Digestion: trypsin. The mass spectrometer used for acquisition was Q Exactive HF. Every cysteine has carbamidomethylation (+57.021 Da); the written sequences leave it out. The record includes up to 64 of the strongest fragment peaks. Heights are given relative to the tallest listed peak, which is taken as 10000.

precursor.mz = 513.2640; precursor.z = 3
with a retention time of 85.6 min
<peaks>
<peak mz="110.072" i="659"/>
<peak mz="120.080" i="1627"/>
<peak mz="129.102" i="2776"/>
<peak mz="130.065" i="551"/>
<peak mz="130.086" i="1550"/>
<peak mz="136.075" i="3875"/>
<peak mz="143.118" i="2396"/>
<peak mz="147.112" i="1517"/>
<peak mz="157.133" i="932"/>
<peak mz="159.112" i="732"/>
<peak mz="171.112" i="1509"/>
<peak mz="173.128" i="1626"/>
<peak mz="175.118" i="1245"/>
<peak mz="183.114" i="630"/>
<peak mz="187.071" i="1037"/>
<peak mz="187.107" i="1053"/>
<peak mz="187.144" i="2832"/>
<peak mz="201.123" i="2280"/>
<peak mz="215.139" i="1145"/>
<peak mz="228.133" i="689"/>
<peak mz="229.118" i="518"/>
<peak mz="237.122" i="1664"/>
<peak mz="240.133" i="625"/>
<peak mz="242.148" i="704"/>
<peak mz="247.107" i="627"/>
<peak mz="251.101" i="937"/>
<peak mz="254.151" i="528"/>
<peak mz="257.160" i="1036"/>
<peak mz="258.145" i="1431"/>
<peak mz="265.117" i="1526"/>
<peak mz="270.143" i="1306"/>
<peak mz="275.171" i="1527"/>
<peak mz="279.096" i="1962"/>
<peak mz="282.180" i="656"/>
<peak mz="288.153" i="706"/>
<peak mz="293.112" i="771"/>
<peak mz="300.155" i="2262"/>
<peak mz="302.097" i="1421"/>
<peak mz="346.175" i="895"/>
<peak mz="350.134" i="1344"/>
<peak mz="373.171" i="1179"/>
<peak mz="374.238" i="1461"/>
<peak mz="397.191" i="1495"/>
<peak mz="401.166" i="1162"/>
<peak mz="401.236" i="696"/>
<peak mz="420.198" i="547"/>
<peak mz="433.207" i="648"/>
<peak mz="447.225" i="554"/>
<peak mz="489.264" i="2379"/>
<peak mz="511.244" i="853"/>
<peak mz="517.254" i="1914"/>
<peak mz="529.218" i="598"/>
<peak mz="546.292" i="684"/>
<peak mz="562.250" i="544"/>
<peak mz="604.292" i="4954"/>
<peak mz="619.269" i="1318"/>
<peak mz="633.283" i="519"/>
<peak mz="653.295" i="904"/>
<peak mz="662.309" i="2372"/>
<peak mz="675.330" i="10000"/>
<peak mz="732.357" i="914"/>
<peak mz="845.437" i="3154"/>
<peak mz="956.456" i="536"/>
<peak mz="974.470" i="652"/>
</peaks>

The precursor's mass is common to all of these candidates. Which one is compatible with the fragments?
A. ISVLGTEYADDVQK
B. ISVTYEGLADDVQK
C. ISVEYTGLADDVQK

B (ISVTYEGLADDVQK).

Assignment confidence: 99%
Annotation: 129.102 [y1-H2O], 130.086 [y1-NH3], 136.075 [Y immonium], 143.118 [int(GL-CO)], 147.112 [y1], 159.112 [int(SV-CO)], 171.112 [int(GL)], 173.128 [a2], 183.114 [b2-H2O], 187.071 [int(EG)], 187.107 [int(SV)], 201.123 [b2], 228.133 [int(VQ)], 237.122 [int(TY-CO)], 242.148 [int(GLA)], 247.107 [int(TY-H2O)], 257.160 [y2-H2O], 258.145 [y2-NH3], 265.117 [int(TY)], 270.143 [int(SVT-H2O)], 275.171 [y2], 282.180 [b3-H2O], 288.153 [int(SVT)], 293.112 [int(YE)], 300.155 [int(EGL)], 302.097 [int(ADD)], 350.134 [int(YEG)], 374.238 [y3], 401.166 [int(ADDV)], 401.236 [b4], 489.264 [y4], 546.292 [b5-H2O], 604.292 [y5], 675.330 [y6], 732.357 [b7-H2O], 845.437 [y8], 956.456 [y9-H2O], 974.470 [y9]